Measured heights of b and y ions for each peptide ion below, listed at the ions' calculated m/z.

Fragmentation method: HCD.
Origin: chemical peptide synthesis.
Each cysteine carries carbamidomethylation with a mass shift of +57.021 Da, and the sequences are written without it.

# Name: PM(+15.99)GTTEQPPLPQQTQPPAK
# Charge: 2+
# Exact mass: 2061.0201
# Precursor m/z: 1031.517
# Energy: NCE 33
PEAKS
(147.113 4.42) "y1"
(245.095 22.74) "b2"
(302.117 5.36) "b3"
(315.203 19.45) "y3"
(403.165 9.37) "b4"
(412.255 100.00) "y4"
(504.212 7.25) "b5"
(633.255 16.35) "b6"
(651.364 7.90) "y12++"
(761.313 37.52) "b7"
(769.420 8.21) "y7"
(994.532 39.33) "y9"
(1068.503 14.44) "b10"
(1204.668 9.11) "y11"
(1301.721 95.75) "y12"
END

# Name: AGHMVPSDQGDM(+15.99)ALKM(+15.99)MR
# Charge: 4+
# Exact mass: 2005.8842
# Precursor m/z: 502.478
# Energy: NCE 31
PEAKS
(129.066 5.38) "b2"
(175.119 13.79) "y1"
(266.125 38.06) "b3"
(297.147 11.26) "b6++"
(340.663 1.72) "b7++"
(343.163 1.68) "y8+++"
(383.209 5.81) "y6++"
(397.165 58.89) "b4"
(398.176 14.05) "b8++"
(453.195 17.46) "y3"
(456.727 17.92) "y7++"
(496.234 100.00) "b5"
(504.560 6.64) "y13+++"
(514.240 7.78) "y8++"
(542.751 53.76) "y9++"
(581.290 18.15) "y4"
(593.286 3.31) "b6"
(606.780 13.43) "y10++"
(664.294 15.09) "y11++"
(680.318 10.50) "b7"
(694.374 8.05) "y5"
(707.810 11.93) "y12++"
(765.411 8.46) "y6"
(795.345 2.91) "b8"
END

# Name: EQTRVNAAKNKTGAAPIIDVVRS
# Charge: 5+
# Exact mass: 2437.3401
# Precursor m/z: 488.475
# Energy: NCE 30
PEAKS
(106.050 4.61) "y1"
(230.648 1.86) "y4++"
(258.108 1.81) "b2"
(262.151 3.71) "y2"
(288.161 0.78) "y5++"
(344.703 1.73) "y6++"
(361.219 27.69) "y3"
(364.688 0.77) "b6++"
(400.206 1.71) "b7++"
(435.725 1.37) "b8++"
(449.771 0.53) "y8++"
(460.288 27.29) "y4"
(514.278 4.07) "b15+++"
(546.629 14.44) "b16+++"
(556.794 0.98) "b10++"
(575.315 100.00) "y5"
(584.323 7.10) "b17+++"
(614.326 1.07) "b5"
(660.360 2.94) "b19+++"
(688.399 16.28) "y6"
(720.912 1.17) "y14++"
(735.395 0.98) "b14++"
(770.440 1.92) "y22+++"
(770.913 10.83) "b15++"
(801.483 1.25) "y7"
(870.443 2.50) "b8"
(875.982 3.56) "b17++"
END

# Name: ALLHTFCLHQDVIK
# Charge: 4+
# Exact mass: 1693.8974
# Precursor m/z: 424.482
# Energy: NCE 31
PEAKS
(147.113 100.00) "y1"
(185.128 24.07) "b2"
(260.197 31.13) "y2"
(359.265 5.01) "y3"
(370.208 7.16) "y6++"
(426.751 4.13) "y7++"
(466.571 94.82) "y11+++"
(474.292 13.24) "y4"
(504.266 36.23) "y12+++"
(506.766 20.32) "y8++"
(541.961 12.39) "y13+++"
(580.300 21.79) "y9++"
(602.351 35.69) "y5"
(630.824 46.26) "y10++"
(668.827 12.26) "b11++"
(699.353 20.52) "y11++"
(739.410 30.59) "y6"
(852.494 5.97) "y7"
(1012.524 9.72) "y8"
END